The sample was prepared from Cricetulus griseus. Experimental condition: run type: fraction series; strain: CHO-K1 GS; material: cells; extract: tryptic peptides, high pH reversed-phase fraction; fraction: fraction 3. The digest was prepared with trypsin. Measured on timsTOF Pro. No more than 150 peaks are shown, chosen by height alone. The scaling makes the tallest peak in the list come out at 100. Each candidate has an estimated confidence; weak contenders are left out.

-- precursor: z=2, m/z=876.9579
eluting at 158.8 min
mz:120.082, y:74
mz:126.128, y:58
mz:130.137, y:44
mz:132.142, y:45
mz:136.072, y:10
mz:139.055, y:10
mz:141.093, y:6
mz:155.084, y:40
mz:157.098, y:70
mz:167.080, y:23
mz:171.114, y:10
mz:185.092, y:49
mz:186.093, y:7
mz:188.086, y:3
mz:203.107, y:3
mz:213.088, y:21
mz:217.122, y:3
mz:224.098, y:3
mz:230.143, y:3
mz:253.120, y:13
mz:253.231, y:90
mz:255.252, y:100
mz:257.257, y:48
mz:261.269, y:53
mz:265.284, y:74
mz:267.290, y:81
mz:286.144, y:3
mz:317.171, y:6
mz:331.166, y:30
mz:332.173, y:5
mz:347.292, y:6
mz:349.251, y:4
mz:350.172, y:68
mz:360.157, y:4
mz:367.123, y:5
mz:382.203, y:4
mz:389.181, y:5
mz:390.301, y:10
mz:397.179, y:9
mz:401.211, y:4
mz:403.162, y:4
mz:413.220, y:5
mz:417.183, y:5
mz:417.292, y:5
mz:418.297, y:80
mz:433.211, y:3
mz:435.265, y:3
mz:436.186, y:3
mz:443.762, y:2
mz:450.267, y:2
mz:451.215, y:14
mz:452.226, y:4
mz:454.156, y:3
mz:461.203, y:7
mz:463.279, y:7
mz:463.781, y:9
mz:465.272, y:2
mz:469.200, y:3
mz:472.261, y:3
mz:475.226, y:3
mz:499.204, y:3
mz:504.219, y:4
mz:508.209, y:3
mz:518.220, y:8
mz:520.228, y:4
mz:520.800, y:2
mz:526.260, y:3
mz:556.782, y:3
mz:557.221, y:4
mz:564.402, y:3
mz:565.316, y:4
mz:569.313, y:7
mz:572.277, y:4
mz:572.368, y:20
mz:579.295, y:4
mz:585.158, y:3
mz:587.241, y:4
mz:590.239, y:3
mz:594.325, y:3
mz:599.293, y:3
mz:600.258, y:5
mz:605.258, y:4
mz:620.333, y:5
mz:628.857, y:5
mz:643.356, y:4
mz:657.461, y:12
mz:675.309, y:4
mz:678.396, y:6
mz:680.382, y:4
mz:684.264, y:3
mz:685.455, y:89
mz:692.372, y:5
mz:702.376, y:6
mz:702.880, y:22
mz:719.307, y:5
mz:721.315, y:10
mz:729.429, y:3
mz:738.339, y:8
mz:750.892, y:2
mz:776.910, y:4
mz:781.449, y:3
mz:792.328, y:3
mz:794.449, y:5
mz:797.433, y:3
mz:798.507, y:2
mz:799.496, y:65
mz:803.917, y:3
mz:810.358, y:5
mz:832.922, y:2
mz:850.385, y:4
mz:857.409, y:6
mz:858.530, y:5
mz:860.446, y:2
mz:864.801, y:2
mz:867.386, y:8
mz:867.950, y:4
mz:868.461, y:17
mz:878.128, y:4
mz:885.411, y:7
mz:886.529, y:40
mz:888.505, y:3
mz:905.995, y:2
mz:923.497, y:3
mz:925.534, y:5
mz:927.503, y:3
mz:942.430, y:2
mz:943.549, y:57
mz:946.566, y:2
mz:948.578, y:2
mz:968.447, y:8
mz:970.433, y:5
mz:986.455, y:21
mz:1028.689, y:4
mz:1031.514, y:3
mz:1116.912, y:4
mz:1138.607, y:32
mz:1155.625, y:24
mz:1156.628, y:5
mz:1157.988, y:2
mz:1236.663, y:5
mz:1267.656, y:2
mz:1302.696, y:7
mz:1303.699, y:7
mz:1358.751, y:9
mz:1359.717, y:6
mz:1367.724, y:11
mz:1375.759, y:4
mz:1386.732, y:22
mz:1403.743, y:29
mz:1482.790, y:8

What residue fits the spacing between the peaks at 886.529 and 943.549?
A gap of 57.020 fits glycine (G), residue mass 57.021.

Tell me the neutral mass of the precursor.
(m/z − 1.00728) × 2 = 1751.901 Da.

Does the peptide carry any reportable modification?
Yes. Modification(s): a TMTpro tag on the N-terminus.

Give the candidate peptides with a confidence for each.
1. [TMTpro]-LPGINSGPDFTPSF [firm]

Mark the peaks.
120.082: immonium F
126.128: tag reporter
130.137: tag reporter
132.142: tag reporter
253.120: y2
350.172: y3
360.157: int. PDF
390.301: a1
418.297: b1
433.211: y4-H2O
451.215: y4
461.203: int. PDFT
526.260: int. PGINSG
572.368: b3
657.461: a4
685.455: b4
799.496: b5
810.358: y7
858.530: a6
867.386: y8
867.950: precursor-H2O^2
886.529: b6
925.534: b7-H2O
943.549: b7
1138.607: b9-NH3
1155.625: b9
1156.628: b9 iso1
1302.696: b10
1303.699: b10 iso1
1403.743: b11
1482.790: b12-H2O